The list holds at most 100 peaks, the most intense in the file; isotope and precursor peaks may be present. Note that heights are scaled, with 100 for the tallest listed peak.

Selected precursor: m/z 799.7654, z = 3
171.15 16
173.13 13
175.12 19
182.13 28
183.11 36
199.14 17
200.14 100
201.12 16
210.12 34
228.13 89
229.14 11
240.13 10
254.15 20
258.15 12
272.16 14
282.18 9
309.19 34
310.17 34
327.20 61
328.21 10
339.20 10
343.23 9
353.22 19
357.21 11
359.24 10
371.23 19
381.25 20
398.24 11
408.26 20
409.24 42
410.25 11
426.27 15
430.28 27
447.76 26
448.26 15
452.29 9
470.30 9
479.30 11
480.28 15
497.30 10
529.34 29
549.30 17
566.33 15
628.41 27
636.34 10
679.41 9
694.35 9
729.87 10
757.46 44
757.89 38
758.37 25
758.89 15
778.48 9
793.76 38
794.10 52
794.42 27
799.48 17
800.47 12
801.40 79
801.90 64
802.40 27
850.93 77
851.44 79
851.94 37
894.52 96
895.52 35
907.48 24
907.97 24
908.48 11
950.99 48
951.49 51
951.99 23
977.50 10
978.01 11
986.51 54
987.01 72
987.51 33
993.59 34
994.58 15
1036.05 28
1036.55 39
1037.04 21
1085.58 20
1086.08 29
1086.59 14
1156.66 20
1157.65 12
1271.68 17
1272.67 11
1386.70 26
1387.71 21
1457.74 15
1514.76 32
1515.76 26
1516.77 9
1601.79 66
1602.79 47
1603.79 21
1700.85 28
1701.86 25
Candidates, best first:
- QVVVASIVSGADDYVHEVVAALR	very high, 99%
Elemental formula: C106H173N29O34
Share of listed intensity explained: 90%
Backbone bonds with an ion: 20 of 22
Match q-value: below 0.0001
Protein's organism: Paracoccus denitrificans
Precursor neutral mass: 2396.274 Da
Fragment ions: [(171.15, "int. VV-CO"), (173.13, "int. SI-CO"), (175.12, "y1"), (183.11, "int. SI-H2O"), (199.14, "int. VV"), (200.14, "a2"), (201.12, "int. SI"), (210.12, "b2-H2O"), (228.13, "b2"), (229.14, "b2 M+1"), (240.13, "int. VAS-H2O"), (254.15, "int. ASI-H2O"), (258.15, "int. VAS"), (272.16, "int. ASI"), (309.19, "b3-H2O"), (310.17, "b3-NH3"), (327.20, "b3"), (328.21, "b3 M+1"), (357.21, "int. VVAS"), (359.24, "y3"), (371.23, "int. VASI"), (408.26, "b4-H2O"), (409.24, "b4-NH3"), (410.25, "b4-NH3 M+1"), (426.27, "b4"), (430.28, "y4"), (447.76, "y8^2"), (448.26, "y8^2 M+1"), (479.30, "b5-H2O"), (480.28, "b5-NH3"), (529.34, "y5"), (566.33, "b6-H2O"), (628.41, "y6"), (636.34, "y11^2"), (679.41, "b7-H2O"), (757.46, "y7"), (757.89, "y14^2"), (778.48, "b8-H2O"), (793.76, "prec-H2O^3"), (794.10, "prec-H2O^3 M+1"), (794.42, "prec-H2O^3 M+2"), (801.40, "y15^2"), (801.90, "y15^2 M+1"), (802.40, "y15^2 M+2"), (850.93, "y16^2"), (851.44, "y16^2 M+1"), (851.94, "y16^2 M+2"), (894.52, "y8"), (895.52, "y8 M+1"), (907.48, "y17^2"), (907.97, "y17^2 M+1"), (908.48, "y17^2 M+2"), (950.99, "y18^2"), (951.49, "y18^2 M+1"), (951.99, "y18^2 M+2"), (977.50, "y19-H2O^2"), (978.01, "y19-H2O^2 M+1"), (986.51, "y19^2"), (987.01, "y19^2 M+1"), (987.51, "y19^2 M+2"), (993.59, "y9"), (994.58, "y9 M+1"), (1036.05, "y20^2"), (1036.55, "y20^2 M+1"), (1037.04, "y20^2 M+2"), (1085.58, "y21^2"), (1086.08, "y21^2 M+1"), (1156.66, "y10"), (1271.68, "y11"), (1386.70, "y12"), (1387.71, "y12 M+1"), (1457.74, "y13"), (1514.76, "y14"), (1515.76, "y14 M+1"), (1516.77, "y14 M+2"), (1601.79, "y15"), (1602.79, "y15 M+1"), (1603.79, "y15 M+2"), (1700.85, "y16"), (1701.86, "y16 M+1")]

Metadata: The sample is from Paracoccus denitrificans SD1. Sample conditions: material: cells. Proteins were cut into peptides with trypsin. These are HCD spectra acquired on Orbitrap Exploris 480.